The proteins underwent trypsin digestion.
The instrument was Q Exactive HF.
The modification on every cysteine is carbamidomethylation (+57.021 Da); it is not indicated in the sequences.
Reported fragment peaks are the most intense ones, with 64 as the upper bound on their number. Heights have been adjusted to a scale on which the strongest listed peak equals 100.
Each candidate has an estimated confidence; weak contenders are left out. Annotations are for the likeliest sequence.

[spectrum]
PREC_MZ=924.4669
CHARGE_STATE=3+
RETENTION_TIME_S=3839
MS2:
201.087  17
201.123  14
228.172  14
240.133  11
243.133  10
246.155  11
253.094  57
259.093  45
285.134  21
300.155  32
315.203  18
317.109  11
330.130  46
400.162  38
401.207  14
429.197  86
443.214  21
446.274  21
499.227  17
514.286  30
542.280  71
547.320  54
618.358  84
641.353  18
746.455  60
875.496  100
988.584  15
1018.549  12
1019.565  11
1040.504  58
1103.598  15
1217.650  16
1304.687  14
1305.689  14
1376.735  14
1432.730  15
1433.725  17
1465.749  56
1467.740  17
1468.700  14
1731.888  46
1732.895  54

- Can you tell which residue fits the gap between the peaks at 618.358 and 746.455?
  The gap equals 128.097 and corresponds to lysine (K), which has a residue mass of 128.095.

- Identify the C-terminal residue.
  Arginine, i.e. R.

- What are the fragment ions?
  201.087 (internal AE) | 201.123 (internal SI) | 243.133 (internal EI) | 246.155 (y2) | 253.094 (internal HD) | 259.093 (internal EE) | 285.134 (internal FH) | 300.155 (b3) | 317.109 (internal SND) | 330.130 (internal AEE) | 400.162 (internal FHD) | 429.197 (b4) | 443.214 (internal AEEI) | 446.274 (y4) | 499.227 (internal VFHD) | 514.286 (a5) | 542.280 (b5) | 547.320 (y5) | 618.358 (y6) | 641.353 (b6) | 746.455 (y7) | 875.496 (y8) | 988.584 (y9) | 1040.504 (b9) | 1103.598 (y10) | 1217.650 (y11) | 1304.687 (y12) | 1305.689 (y12 iso1) | 1432.730 (y14) | 1433.725 (y14 iso1) | 1467.740 (b14) | 1731.888 (y17) | 1732.895 (y17 iso1)

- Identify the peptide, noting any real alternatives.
  VAEEIVFHDPTTGASNDIEKATSIAR - 0.99

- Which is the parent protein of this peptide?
  ATP-dependent zinc metalloprotease FtsH (ftsH, A0A147EZ63, Microbacterium testaceum), residues 486 to 511 (not unique: other genes encoding it, 1).

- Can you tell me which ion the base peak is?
  It is y8 at m/z 875.496: the last 8 residues (EKATSIAR), charge 1+.

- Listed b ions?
  b3, b4, b5, b6, b9 and b14.

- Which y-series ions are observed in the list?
  y2, y4, y5, y6, y7, y8, y9, y10, y11, y12, y14 and y17.